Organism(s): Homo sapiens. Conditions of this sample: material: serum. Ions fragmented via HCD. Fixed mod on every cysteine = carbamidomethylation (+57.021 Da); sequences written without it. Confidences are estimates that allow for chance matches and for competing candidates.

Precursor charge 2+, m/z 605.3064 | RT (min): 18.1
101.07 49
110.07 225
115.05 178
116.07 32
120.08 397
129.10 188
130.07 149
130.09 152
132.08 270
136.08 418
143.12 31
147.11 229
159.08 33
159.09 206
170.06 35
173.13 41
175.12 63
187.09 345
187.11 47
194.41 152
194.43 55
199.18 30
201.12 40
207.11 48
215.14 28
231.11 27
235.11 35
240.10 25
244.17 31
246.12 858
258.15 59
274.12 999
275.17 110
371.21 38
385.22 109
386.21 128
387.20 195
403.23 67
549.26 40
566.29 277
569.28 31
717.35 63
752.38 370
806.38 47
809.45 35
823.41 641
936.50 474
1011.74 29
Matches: {"SWLAWYQQK": "99%"}
Modified residues: none
Calculated mass: 1208.5978 Da
Mass error: +0.3 ppm
Explained intensity: 69%
Bonds covered: 7 of 8
What each peak is:
274.12  b2
246.12  a2
823.41  y6
936.50  y7
136.08  imm Y
752.38  y5
566.29  y4
147.11  y1
159.09  imm W
387.20  b3
129.10  y1-H2O
130.09  y1-NH3
386.21  y3-NH3
275.17  y2
385.22  y3-H2O
403.23  y3
258.15  y2-NH3
101.07  imm Q
806.38  y6-NH3
371.21  internal WLA